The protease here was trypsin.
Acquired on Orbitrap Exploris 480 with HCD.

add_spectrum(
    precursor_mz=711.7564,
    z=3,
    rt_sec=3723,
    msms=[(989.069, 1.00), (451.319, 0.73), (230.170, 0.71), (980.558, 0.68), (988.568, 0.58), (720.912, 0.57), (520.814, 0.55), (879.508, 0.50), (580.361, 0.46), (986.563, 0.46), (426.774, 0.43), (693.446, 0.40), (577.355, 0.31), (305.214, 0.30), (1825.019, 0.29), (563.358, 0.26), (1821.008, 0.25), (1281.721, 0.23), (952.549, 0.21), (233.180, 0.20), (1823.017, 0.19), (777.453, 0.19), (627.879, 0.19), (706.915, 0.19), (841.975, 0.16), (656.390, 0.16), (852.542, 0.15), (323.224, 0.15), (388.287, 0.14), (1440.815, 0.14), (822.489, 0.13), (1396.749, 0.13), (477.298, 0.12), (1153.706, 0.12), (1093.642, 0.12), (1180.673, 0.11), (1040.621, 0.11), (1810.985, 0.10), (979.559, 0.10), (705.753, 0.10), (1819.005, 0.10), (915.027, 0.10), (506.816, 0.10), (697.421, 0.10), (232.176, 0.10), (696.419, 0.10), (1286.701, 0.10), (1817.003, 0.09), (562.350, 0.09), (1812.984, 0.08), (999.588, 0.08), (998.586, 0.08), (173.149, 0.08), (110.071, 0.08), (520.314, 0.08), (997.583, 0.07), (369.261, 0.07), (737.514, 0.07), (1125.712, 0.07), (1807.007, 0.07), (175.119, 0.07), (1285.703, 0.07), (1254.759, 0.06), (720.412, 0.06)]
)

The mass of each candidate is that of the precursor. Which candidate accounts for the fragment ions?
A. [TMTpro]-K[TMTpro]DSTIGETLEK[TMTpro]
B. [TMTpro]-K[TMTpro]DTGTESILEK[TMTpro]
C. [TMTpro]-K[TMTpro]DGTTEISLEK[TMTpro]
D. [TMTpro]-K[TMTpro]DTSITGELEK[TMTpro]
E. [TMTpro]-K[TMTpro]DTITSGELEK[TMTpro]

D = [TMTpro]-K[TMTpro]DTSITGELEK[TMTpro]. How many b and y ions match? 19 for A, 15 for B, 13 for C, 26 for D and 20 for E.

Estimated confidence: 99%
Annotated peaks: intact tag (305.214), b1(2+) (369.261), b2(2+) (426.774), y1 (451.319), b3(2+) (477.298), b4(2+) (520.814), y2-H2O (562.350), b5(2+) (577.355), y2 (580.361), b6(2+) (627.879), b7(2+) (656.390), y3 (693.446), precursor-H2O(3+) (705.753), b8(2+) (720.912), b1 (737.514), b9(2+) (777.453), y4 (822.489), b10(2+) (841.975), b2 (852.542), y5 (879.508), y6 (980.558), b4 (1040.621), y7 (1093.642), a5 (1125.712), b5 (1153.706), y8 (1180.673), b6 (1254.759), y9 (1281.721), y10 (1396.749), b8 (1440.815)